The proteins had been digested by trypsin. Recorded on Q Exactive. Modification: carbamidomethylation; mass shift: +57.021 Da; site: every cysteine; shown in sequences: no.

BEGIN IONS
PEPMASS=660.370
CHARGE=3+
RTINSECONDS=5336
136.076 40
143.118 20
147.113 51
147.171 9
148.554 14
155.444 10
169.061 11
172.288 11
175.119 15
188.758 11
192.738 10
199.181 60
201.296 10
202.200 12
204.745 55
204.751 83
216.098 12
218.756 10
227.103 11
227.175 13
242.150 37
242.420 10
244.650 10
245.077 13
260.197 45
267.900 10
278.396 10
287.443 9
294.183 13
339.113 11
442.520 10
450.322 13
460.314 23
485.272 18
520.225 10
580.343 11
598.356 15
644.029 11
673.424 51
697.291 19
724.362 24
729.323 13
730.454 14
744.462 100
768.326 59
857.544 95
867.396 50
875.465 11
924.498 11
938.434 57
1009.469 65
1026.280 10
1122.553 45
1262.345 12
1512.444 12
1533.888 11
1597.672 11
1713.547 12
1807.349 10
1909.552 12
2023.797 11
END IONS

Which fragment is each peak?
- 147.113: y1
- 260.197: y2
- 460.314: y4
- 673.424: y6
- 744.462: y7
- 857.544: y8
- 697.291: b6
- 768.326: b7
- 867.396: b8
- 938.434: b9
- 1009.469: b10
- 1122.553: b11
- 199.181: internal-LI-28
- 227.175: internal-LI
- 242.150: internal-AVA

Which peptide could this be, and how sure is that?
NSTHQEAVAALIANVSLIK - almost certain, 99%

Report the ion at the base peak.
m/z 744.462 is identified as y7, representing the last 7 residues (ANVSLIK), charge 1+.

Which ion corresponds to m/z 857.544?
m/z 857.544 represents y8, namely the last 8 residues (IANVSLIK), charge 1+.

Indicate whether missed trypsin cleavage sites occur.
No.

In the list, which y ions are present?
y1, y2, y4, y6, y7 and y8.